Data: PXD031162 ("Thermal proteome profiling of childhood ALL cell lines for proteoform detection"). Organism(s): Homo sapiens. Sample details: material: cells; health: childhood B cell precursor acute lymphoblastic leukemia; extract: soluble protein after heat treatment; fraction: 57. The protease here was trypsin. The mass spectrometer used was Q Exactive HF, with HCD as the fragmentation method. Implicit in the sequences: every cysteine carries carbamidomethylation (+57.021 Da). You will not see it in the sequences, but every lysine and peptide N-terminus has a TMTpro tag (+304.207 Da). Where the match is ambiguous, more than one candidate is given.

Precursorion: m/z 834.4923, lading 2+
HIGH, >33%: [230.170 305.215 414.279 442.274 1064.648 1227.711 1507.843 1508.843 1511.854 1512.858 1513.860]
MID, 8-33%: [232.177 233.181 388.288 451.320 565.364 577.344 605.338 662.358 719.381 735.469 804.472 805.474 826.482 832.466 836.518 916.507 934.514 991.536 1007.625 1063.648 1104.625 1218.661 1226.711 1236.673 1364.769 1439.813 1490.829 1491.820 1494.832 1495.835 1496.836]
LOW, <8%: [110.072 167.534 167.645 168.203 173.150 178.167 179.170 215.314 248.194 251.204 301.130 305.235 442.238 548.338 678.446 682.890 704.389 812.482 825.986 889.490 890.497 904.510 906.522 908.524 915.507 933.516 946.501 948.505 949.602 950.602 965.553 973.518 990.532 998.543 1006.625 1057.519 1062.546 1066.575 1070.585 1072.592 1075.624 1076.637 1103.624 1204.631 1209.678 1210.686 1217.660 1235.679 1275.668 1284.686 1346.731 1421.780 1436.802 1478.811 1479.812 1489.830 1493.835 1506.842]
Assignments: 451.320 = y1, 565.364 = y2, 678.446 = y3, 735.469 = y4, 836.518 = y5, 949.602 = y6, 1006.625 = y7, 1063.648 = y8, 1226.711 = y9, 442.274 = b1, 605.338 = b2, 662.358 = b3, 719.381 = b4, 832.466 = b5, 933.516 = b6, 990.532 = b7, 1103.624 = b8, 1217.660 = b9, 548.338 = y2-NH3, 1209.678 = y9-NH3, 915.507 = b6-H2O, 414.279 = a1, 577.344 = a2, 804.472 = a5, 1075.624 = a8, 825.986 = prec-NH3²⁺, 110.072 = immonium H, 305.215 = tag ion, 1210.686 = y9-NH3 iso1
Best candidate: HYGGLTGLNK
Conf.: 0.99
Other possibilities: none close
Mods: only the fixed ones; Elemental formula: C63[13C]14H124N16[15N]4O20; Precursor error: +2.9 ppm; Intensity explained: 38%; Bonds covered: 9 of 9; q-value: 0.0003; Order not shown by the fragments: none